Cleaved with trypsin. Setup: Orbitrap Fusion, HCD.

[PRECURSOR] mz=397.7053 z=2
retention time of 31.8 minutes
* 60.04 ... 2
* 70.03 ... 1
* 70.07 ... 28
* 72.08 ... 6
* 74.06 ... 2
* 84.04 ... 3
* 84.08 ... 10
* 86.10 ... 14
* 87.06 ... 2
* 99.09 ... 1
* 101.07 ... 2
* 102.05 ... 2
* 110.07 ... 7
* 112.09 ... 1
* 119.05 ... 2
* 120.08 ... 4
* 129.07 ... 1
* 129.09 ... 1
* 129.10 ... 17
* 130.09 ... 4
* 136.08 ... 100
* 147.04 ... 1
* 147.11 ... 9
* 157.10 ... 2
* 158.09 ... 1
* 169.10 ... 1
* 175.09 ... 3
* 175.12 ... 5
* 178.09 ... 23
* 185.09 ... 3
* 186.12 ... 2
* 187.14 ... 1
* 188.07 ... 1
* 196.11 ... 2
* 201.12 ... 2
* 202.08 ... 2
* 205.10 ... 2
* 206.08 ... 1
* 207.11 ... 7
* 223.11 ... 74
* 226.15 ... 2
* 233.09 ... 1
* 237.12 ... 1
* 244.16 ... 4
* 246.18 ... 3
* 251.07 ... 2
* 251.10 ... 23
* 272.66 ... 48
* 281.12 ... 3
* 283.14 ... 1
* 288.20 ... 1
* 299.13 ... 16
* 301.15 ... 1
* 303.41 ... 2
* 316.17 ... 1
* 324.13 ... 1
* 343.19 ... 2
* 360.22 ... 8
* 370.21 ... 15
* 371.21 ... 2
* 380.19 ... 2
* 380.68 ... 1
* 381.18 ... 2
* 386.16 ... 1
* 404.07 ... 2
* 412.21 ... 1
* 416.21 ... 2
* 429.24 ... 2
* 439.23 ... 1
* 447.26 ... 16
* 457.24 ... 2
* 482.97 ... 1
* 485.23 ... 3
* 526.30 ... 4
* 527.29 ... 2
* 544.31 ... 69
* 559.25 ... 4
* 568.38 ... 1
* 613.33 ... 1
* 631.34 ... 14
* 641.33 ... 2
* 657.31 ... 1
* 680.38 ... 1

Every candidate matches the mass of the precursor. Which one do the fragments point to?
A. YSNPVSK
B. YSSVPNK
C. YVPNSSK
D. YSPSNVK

YSPSNVK, listed as D.

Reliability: 99%
Identified fragments:
y1	147.11
y2	246.18
y3	360.22
y4	447.26
y5	544.31
y5++	272.66
y6	631.34
y6++	316.17
b2	251.10
y1-H2O	129.10
y1-NH3	130.09
y3-NH3	343.19
y4-H2O	429.24
y5-H2O	526.30
y5-NH3	527.29
y6-H2O	613.33
b2-H2O	233.09
a2	223.11
SP-CO internal	157.10
SP internal	185.09
SN internal	202.08
PSN-H2O internal	281.12
PSN internal	299.13
SNV internal	301.15
SPSN internal	386.16
imm. S	60.04
imm. P	70.07
imm. V	72.08
imm. K-NH3	84.08
imm. N	87.06
imm. Y	136.08